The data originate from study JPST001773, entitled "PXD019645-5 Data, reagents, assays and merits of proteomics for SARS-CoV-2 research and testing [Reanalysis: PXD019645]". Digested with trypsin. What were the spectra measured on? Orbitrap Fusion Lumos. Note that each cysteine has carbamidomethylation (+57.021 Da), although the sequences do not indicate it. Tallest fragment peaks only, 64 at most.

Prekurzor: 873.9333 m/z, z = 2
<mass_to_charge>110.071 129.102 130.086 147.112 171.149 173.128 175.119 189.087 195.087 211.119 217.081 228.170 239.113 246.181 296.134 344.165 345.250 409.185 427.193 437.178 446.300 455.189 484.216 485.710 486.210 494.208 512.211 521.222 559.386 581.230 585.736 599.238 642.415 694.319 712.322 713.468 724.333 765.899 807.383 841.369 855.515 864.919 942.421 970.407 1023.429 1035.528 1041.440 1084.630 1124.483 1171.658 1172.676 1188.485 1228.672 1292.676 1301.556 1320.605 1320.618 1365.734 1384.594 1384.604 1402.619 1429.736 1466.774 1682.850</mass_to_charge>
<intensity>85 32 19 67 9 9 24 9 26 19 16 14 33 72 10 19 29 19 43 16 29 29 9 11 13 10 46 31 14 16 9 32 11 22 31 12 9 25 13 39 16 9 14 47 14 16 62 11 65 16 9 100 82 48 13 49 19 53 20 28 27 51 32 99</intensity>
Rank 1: SETHGSLEEAM[+15.9949]LTVVK
Probability: 0.99
Not ruled out: none
Elemental formula: C73H123N19O28S
Error: +0.8 ppm
Explained intensity: 81%
Cleavages seen: 14 of 15
Peak labels:
110.071  immonium H
129.102  y1-H2O
130.086  y1-NH3
147.112  y1
189.087  a2
195.087  internal HG
211.119  internal TH-CO
217.081  b2
228.170  y2-H2O
239.113  internal TH
246.181  y2
296.134  internal THG
345.250  y3
427.193  a4
437.178  b4-H2O
446.300  y4
455.189  b4
484.216  a5
485.710  b9(2+)
486.210  b9(2+) 13C
494.208  b5-H2O
512.211  b5
521.222  b10(2+)
559.386  y5
581.230  b6-H2O
585.736  b11-H2O(2+)
599.238  b6
642.415  y6-CH4SO
694.319  b7-H2O
712.322  b7
765.899  y14(2+)
841.369  b8
864.919  p-H2O(2+)
942.421  a9
970.407  b9
1023.429  b10-H2O
1035.528  y9
1041.440  b10
1084.630  y10-CH4SO
1124.483  b11-CH4SO
1171.658  y11-CH4SO
1188.485  b11
1228.672  y12-CH4SO
1292.676  y12
1301.556  b12
1365.734  y13-CH4SO
1384.604  b13-H2O
1402.619  b13
1429.736  y13